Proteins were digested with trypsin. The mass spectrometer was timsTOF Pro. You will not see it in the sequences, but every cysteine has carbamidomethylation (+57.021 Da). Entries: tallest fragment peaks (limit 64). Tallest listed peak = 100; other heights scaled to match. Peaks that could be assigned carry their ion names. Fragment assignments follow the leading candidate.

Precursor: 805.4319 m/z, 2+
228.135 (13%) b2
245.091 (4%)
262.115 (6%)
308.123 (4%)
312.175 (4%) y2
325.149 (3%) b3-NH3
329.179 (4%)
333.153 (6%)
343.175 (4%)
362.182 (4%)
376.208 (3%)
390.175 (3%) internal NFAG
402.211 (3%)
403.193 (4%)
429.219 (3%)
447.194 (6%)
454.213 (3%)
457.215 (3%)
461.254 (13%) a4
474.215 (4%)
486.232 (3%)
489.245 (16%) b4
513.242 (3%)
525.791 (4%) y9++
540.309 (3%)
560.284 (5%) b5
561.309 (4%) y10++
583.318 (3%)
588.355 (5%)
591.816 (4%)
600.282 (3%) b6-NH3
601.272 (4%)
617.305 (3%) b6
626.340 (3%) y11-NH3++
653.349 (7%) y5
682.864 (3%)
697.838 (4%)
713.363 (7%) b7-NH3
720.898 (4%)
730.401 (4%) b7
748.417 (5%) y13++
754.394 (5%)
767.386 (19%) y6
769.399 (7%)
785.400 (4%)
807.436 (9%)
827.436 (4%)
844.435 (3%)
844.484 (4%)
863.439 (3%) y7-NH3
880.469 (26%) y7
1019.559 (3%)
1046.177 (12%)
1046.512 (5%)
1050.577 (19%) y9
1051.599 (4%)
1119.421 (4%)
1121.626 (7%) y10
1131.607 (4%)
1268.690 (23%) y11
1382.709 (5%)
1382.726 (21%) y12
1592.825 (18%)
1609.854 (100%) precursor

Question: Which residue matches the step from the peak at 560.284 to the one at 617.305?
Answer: The gap is 57.021, which matches glycine (G), residue mass 57.021.

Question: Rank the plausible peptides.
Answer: NLNFAGIINNVQHR
Assignment confidence: almost certain

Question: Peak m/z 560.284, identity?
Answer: The peak at m/z 560.284 is the ion b5, which here means the first 5 residues (NLNFA), charge 1+.

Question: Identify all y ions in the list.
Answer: y2, y5, y6, y7, y9, y10, y11, y12 and y13.

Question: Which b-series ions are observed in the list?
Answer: b2, b4, b5, b6 and b7.

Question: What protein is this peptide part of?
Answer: DNA polymerase III subunit alpha (BKM63_07510, A0A1J7CME5), residues 1295 to 1308.